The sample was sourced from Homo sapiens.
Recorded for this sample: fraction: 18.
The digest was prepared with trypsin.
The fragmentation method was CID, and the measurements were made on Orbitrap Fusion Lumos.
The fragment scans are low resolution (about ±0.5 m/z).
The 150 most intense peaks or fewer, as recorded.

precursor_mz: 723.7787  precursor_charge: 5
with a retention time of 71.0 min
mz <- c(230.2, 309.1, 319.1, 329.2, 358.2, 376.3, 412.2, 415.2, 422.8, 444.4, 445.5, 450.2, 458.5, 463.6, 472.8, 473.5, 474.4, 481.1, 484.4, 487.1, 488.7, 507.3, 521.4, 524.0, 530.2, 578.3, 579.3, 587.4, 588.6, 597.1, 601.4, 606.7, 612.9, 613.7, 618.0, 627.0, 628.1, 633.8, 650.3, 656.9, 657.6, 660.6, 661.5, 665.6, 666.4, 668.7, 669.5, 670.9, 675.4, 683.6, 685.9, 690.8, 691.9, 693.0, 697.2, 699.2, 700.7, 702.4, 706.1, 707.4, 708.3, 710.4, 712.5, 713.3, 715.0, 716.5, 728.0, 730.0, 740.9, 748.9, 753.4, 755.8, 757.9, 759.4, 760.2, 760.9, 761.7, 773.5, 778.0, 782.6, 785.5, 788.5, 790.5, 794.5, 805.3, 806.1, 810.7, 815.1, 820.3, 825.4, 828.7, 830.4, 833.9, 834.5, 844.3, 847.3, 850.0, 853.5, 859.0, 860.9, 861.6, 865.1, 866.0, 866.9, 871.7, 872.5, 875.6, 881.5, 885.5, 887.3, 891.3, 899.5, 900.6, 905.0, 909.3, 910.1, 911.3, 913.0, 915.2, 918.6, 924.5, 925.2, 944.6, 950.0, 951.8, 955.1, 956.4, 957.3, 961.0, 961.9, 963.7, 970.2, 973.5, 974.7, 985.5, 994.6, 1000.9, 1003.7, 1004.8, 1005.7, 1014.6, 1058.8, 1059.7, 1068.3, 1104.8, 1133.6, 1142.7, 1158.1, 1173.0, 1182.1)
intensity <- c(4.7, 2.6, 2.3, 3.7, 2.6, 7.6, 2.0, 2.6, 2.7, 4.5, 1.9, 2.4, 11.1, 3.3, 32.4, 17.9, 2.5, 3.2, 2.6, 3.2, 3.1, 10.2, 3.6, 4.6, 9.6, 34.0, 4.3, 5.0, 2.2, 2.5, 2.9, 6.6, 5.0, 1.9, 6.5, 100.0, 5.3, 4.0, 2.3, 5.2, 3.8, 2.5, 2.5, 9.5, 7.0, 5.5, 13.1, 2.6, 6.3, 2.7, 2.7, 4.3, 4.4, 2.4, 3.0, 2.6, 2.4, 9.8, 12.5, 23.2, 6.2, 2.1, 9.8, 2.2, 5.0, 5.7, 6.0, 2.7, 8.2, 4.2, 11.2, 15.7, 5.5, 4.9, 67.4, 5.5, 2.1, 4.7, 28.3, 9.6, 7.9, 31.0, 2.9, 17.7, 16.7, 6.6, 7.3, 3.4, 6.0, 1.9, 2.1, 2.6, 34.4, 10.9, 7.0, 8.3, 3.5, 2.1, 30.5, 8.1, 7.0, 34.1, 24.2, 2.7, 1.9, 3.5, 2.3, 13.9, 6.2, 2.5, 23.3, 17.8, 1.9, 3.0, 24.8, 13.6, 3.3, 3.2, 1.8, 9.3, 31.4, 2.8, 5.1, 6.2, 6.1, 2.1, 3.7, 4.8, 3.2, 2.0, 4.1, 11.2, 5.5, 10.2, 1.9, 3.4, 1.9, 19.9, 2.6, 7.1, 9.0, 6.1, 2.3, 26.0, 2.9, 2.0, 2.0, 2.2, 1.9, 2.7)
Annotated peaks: [(627.0, "b(7)(2+)"), (833.9, "b(11)(2+)"), (578.3, "y(3)"), (472.8, "b(4)(2+)"), (924.5, "b(18)(3+)"), (788.5, "y(16)(3+)"), (859.0, "y(18)(3+) or y(10)(2+)"), (1068.3, "y(14)(2+)"), (909.3, "y(11)(2+)"), (891.3, "y(19)(3+) or b(12)-17(2+)"), (707.4, "y(4)"), (1003.7, "y(13)(2+)"), (899.5, "b(12)(2+)"), (794.5, "y(9)(2+)"), (805.3, "b(10)(2+)"), (669.5, "y(13)(3+)"), (507.3, "y(2)"), (712.5, "y(14)(3+)"), (1014.6, "b(14)(2+)"), (740.9, "b(9)(2+)"), (376.3, "y(1)"), (708.3, "y(4) 13C"), (973.5, "y(6)"), (944.6, "b(4)"), (587.4, "b(3)"), (579.3, "y(3) 13C"), (329.2, "b(1)")]
Match: (+229.16)-VEEK(+229.16)PPNPMEGMTEEQK(+229.16)EHEAMK(+229.16)
Probability: 99%
Modifications: a TMT 6/10/11-plex tag on the N-terminus, a TMT 6/10/11-plex tag on K4, a TMT 6/10/11-plex tag on K17 and a TMT 6/10/11-plex tag on K23
Formula: C144[13C]16H260N34[15N]4O49S3
Precursor error: -0.8 ppm
Bond coverage: 15 of 22
Protein: Chaperone Ric-8A (RIC8A, Q9NPQ8)
Residues: 460-482
Organism: Homo sapiens
Measured neutral mass: 3613.857 Da
Residues the ladder does not order: P5-N7, P8-M9, T13-E14, E15-K17